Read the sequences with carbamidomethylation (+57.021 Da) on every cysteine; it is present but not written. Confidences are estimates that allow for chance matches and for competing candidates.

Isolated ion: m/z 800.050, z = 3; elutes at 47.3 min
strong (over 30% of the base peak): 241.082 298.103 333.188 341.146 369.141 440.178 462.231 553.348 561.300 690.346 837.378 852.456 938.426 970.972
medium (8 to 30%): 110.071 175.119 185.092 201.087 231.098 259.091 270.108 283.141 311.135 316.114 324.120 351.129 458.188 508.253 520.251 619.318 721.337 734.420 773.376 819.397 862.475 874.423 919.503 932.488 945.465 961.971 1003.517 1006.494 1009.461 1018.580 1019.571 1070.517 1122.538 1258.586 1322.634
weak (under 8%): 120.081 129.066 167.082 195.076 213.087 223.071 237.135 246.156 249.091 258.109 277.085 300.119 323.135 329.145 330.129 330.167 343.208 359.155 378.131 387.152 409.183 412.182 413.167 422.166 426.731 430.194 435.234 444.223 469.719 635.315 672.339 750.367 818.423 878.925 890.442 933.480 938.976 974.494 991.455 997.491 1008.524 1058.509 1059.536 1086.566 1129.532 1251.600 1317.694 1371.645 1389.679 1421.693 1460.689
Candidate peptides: {"EEGAAPSPTHVAELATM[+15.9949]EVESAR": 0.90}
Elemental formula: C99H160N28O39S
Share of listed intensity explained: 66%
Protein's organism: Homo sapiens
Order taken from the database: P6-S7, P8-H10
Peak identities:
110.071 → Imm-H
129.066 → int(GA)
167.082 → int(PS-18)
175.119 → y1
185.092 → int(PS)
201.087 → int(AE)
231.098 → a2
237.135 → int(HV)
241.082 → b2-18
246.156 → y2
249.091 → int(TM[+15.9949])
258.109 → int(EGA)
259.091 → b2
277.085 → int(M[+15.9949]E)
298.103 → b3-18
316.114 → b3
329.145 → int(EGAA)
333.188 → y3
359.155 → a4
369.141 → b4-18
378.131 → int(TM[+15.9949]E)
387.152 → b4
430.194 → a5
435.234 → int(PTHV)
440.178 → b5-18
444.223 → y4-18
458.188 → b5
462.231 → y4
469.719 → y8^2+
520.251 → int(PSPTH)
561.300 → y5
619.318 → int(PSPTHV)
635.315 → int(PTHVAE)
690.346 → y6
773.376 → y7-64
837.378 → y7
874.423 → y8-64
878.925 → y16^2+
938.426 → y8
938.976 → y18-64^2+
945.465 → y9-64
961.971 → y18-18^2+
970.972 → y18^2+
974.494 → y19-64^2+
991.455 → y9-18
997.491 → y19-18^2+
1006.494 → y19^2+
1009.461 → y9
1070.517 → y21^2+
1122.538 → y10
1129.532 → b12-18
1251.600 → y11
1322.634 → y12
1371.645 → b14-18
1389.679 → b14
1421.693 → y13
1460.689 → b15

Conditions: This one is from Homo sapiens. The sample was digested using trypsin. Peptide fragmentation: HCD.